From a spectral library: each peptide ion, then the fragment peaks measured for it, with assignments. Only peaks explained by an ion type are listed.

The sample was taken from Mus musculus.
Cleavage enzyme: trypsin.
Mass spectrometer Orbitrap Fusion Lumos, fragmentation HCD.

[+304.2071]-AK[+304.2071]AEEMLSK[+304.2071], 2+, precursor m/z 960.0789
376.2520=35 b1
451.3197=91 y1
538.3501=70 y2
651.4317=50 y3
808.5555=89 b2
879.5913=38 b3
1008.6356=46 b4
1040.5613=58 y6
1111.6014=48 y7
1137.6793=90 b5
1268.7169=100 b6
1381.7947=69 b7
1468.8319=46 b8
Assignment confidence: 99%

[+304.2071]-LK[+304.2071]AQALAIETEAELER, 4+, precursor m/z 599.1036
101.0707=7 imm. Q
102.0548=9 imm. E
175.1191=17 y1
215.1393=7 int(IE-CO)
243.1337=7 int(IE)
305.2143=12 cleaved tag
417.2460=9 y3
418.2992=16 b1
425.8043=22 b2++
461.3240=10 b3++
525.3524=48 b4++
546.2906=10 y4
560.8710=100 b5++
617.3269=30 y5
617.4125=54 b6++
652.9316=78 b7++
709.4733=9 b8++
746.3680=13 y6
847.4170=32 y7
958.4497=9 y8-H2O
976.4564=22 y8
1089.5459=8 y9
Assignment confidence: 99%

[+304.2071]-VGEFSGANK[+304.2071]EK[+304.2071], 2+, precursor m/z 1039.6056
305.2146=74 cleaved tag
376.2887=31 a1
404.2820=100 b1
451.3192=69 y1
590.3467=60 b3
737.4157=36 b4
881.4673=28 b6
1031.0933=35 prec-NH3++
1066.5533=23 b8
1254.7557=27 y6
1341.7949=24 y7
1488.8555=29 y8
1674.9302=42 y10
Assignment confidence: 99%

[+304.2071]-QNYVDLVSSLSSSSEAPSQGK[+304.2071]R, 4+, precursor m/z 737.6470
136.0758=20 imm. Y
201.1234=7 int(SL)
215.1028=7 int(VD)
229.1185=5 int(DL)
433.2735=10 b1
488.7970=16 y6++
524.3157=20 y7++
547.3166=35 b2
588.8373=11 y8++
632.3530=18 y9++
675.8693=25 y10++
710.3804=41 b3
719.3853=32 y11++
753.8953=6 y12-H2O++
762.9014=69 y12++
809.4491=17 b4
819.4429=16 y13++
862.9594=15 y14++
897.4705=5 y15-H2O++
906.4758=34 y15++
924.4756=100 b5
956.0099=6 y16++
959.5612=4 y6-NH3
976.5871=15 y6
1037.5599=36 b6
1047.6249=5 y7
1136.6294=9 b7
1292.6818=5 b9-H2O
Assignment confidence: 99%

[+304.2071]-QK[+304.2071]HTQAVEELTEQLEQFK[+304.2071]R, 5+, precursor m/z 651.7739
110.0714=21 imm. H
368.5663=30 b4+++
411.2520=73 b5+++
433.2945=31 b2++
434.9311=100 b6+++
467.9540=28 b7+++
501.8205=42 b3++
510.9685=28 b8+++
552.3437=22 b4++
553.9820=31 b9+++
562.8409=15 y6++
616.3753=17 b5++
626.8713=24 y7++
691.3924=30 y8++
701.4279=19 b7++
741.9165=66 y9++
765.9504=15 b8++
798.4583=30 y10++
830.4724=28 b9++
862.9787=24 y11++
863.4828=31 y11++ isotope
927.5024=35 y12++
Assignment confidence: 99%